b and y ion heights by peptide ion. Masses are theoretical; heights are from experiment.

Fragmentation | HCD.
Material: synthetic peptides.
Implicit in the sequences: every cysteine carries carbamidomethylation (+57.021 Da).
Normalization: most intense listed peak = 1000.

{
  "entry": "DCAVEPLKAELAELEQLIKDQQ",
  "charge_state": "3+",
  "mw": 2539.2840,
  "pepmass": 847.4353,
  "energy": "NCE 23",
  "mz": [147.076, 275.135, 276.065, 347.102, 390.162, 436.745, 446.170, 492.745, 518.257, 557.266, 557.809, 575.213, 613.808, 631.341, 649.326, 713.848, 744.425, 770.390, 834.911, 872.484, 898.940, 955.482, 983.546, 984.482, 1001.526, 1012.024, 1048.068, 1076.072, 1097.602, 1113.525, 1114.610, 1133.120, 1133.585, 1197.615, 1226.609, 1297.646, 1426.688],
  "i": [762, 95, 95, 214, 214, 48, 190, 48, 643, 48, 48, 190, 119, 595, 214, 548, 214, 310, 452, 214, 500, 1000, 119, 119, 190, 381, 71, 48, 71, 71, 71, 71, 262, 643, 71, 71, 71],
  "ion": ["y(1)", "y(2)", "b(2)", "b(3)", "y(3)", "y(7)++", "b(4)", "b(9)++", "y(4)", "b(10)++", "y(9)++", "b(5)", "b(11)++", "y(5)", "b(12)++", "b(13)++", "y(6)", "b(14)++", "b(15)++", "y(7)", "b(16)++", "b(17)++", "y(17)++", "b(9)", "y(8)", "b(18)++", "y(18)++", "b(19)++", "y(19)++", "b(10)", "y(9)", "y(20)++", "b(20)++", "b(21)++", "b(11)", "b(12)", "b(13)"]
}

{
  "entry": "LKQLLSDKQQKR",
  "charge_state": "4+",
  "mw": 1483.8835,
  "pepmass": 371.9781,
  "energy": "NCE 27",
  "mz": [175.119, 242.186, 297.167, 303.214, 334.861, 344.217, 370.245, 401.730, 415.242, 431.272, 445.246, 457.940, 483.329, 501.788, 558.330, 559.331, 622.359, 687.426, 802.453, 889.485],
  "i": [80, 50, 40, 30, 20, 260, 100, 120, 10, 80, 1000, 130, 170, 200, 40, 160, 30, 40, 10, 10],
  "ion": ["y(1)", "b(2)", "y(7)+++", "y(2)", "y(8)+++", "y(5)++", "b(3)", "y(6)++", "y(10)+++", "y(3)", "y(7)++", "y(11)+++", "b(4)", "y(8)++", "y(9)++", "y(4)", "y(10)++", "y(5)", "y(6)", "y(7)"]
}

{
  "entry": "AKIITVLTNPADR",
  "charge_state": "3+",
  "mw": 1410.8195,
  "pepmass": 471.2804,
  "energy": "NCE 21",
  "mz": [175.119, 200.139, 229.622, 286.643, 290.146, 313.223, 313.715, 337.167, 361.183, 370.257, 393.709, 420.781, 426.307, 458.236, 477.803, 493.767, 527.355, 572.279, 626.424, 673.326, 739.508, 786.410, 840.555, 954.598],
  "i": [30, 80, 290, 100, 20, 30, 10, 90, 60, 70, 90, 90, 110, 1000, 20, 30, 70, 390, 420, 340, 200, 80, 80, 40],
  "ion": ["y(1)", "b(2)", "y(4)++", "y(5)++", "y(2)", "b(3)", "b(6)++", "y(6)++", "y(3)", "b(7)++", "y(7)++", "b(8)++", "b(4)", "y(4)", "b(9)++", "y(9)++", "b(5)", "y(5)", "b(6)", "y(6)", "b(7)", "y(7)", "b(8)", "b(9)"]
}

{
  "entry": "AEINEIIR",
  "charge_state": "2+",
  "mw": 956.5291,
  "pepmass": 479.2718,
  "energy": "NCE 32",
  "mz": [175.119, 201.087, 288.203, 314.171, 379.232, 401.287, 530.330, 557.257, 644.373, 757.457, 886.499],
  "i": [160, 440, 120, 30, 20, 190, 270, 10, 1000, 880, 70],
  "ion": ["y(1)", "b(2)", "y(2)", "b(3)", "y(6)++", "y(3)", "y(4)", "b(5)", "y(5)", "y(6)", "y(7)"]
}

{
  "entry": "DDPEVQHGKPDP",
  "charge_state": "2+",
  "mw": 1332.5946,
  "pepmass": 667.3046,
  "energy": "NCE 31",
  "mz": [116.071, 231.061, 231.098, 328.150, 439.230, 456.245, 457.157, 503.751, 513.267, 552.278, 556.225, 609.773, 650.326, 684.284, 778.384, 821.342, 877.453, 1006.459, 1103.512, 1218.539],
  "i": [170, 50, 80, 210, 40, 30, 150, 120, 100, 1000, 70, 190, 130, 60, 60, 60, 80, 130, 50, 40],
  "ion": ["y(1)", "b(2)", "y(2)", "y(3)", "y(8)++", "y(4)", "b(4)", "y(9)++", "y(5)", "y(10)++", "b(5)", "b(11)++", "y(6)", "b(6)", "y(7)", "b(7)", "y(8)", "b(9)", "b(10)", "b(11)"]
}